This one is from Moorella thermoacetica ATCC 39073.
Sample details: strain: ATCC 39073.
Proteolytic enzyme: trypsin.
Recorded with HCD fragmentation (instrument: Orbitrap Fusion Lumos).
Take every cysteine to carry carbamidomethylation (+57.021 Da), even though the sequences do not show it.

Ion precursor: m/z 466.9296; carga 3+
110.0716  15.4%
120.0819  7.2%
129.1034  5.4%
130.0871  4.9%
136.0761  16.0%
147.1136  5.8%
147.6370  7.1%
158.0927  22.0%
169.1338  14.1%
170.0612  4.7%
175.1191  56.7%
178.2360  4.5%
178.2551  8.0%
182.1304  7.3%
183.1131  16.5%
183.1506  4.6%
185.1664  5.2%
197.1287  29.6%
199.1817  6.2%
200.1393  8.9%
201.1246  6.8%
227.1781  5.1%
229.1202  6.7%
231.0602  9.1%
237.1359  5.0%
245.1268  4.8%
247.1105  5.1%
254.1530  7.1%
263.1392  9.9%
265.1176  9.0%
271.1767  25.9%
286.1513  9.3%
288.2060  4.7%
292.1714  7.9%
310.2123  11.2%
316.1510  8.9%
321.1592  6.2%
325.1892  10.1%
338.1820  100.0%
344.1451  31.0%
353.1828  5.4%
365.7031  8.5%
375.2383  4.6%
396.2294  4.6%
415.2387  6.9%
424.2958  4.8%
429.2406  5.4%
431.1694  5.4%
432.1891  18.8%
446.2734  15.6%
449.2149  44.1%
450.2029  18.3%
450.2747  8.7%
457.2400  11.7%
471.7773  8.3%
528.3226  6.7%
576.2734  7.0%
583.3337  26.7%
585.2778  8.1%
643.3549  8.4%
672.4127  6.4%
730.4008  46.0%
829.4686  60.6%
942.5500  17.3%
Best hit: IDDLIVFHALSR (confidence 0.99)
Chemical formula: C64H103N17O18; Bonds covered: 10 of 11; Precursor neutral mass: 1397.767 Da
What each peak is: 110.0716 (H immonium), 120.0819 (F immonium), 158.0927 (y1-NH3), 175.1191 (y1), 199.1817 (int(LI-CO)), 201.1246 (a2), 227.1781 (int(LI)), 229.1202 (b2), 231.0602 (int(DD)), 245.1268 (y2-NH3), 292.1714 (y5++), 316.1510 (a3), 344.1451 (b3), 365.7031 (y6++), 375.2383 (y3), 415.2387 (y7++), 429.2406 (y4-NH3), 446.2734 (y4), 471.7773 (y8++), 528.3226 (y9++), 583.3337 (y5), 643.3549 (y11++), 730.4008 (y6), 829.4686 (y7), 942.5500 (y8)